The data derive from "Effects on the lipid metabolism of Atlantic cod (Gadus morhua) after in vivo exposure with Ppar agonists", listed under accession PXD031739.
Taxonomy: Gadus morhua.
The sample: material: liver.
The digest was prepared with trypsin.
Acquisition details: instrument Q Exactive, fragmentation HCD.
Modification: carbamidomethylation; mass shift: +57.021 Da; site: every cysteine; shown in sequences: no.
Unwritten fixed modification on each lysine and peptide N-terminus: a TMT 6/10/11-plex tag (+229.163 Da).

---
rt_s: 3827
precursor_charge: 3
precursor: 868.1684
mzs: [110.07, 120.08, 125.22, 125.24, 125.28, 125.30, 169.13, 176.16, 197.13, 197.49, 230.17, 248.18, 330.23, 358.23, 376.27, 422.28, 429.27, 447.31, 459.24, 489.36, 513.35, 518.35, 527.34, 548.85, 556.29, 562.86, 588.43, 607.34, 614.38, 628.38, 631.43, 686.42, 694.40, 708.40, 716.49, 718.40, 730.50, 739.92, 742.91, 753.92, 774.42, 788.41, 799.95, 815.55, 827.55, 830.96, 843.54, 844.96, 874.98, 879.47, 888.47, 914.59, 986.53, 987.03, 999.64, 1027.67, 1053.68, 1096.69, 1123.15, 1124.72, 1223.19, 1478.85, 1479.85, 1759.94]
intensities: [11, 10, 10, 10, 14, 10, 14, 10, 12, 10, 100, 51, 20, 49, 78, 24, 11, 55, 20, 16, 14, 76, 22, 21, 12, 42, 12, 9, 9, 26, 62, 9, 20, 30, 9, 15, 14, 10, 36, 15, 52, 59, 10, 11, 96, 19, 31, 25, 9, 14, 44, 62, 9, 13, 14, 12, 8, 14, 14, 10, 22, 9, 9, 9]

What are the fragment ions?
376.27,y1
447.31,y2
518.35,y3
631.43,y4
730.50,y5
827.55,y6
914.59,y7
1027.67,y8
1759.94,y14
358.23,b1
429.27,b2
843.54,b4
422.28,b4^2
1053.68,b6
527.34,b6^2
1124.72,b7
562.86,b7^2
628.38,b8^2
708.40,b9^2
788.41,b10^2
844.96,b11^2
888.47,b12^2
986.53,b14^2
879.47,b12-H2O^2
330.23,a1
815.55,a4
169.13,int(PV-CO)
197.13,int(PV)
230.17,cleaved tag
987.03,b14^2+i

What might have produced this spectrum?
QAGKPLAMCCISPVLAAK
Confidence in the match: firm, 99%
Alternatives: none

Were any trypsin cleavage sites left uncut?
Count: 0.

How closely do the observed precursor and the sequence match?
Theory gives m/z 868.1665; the error is then +2.2 ppm.

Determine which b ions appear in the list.
b1, b2, b4, b6, b7, b8, b9, b10, b11, b12 and b14.

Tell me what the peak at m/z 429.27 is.
m/z 429.27 is due to b2, that is, the first 2 residues (QA), charge 1+.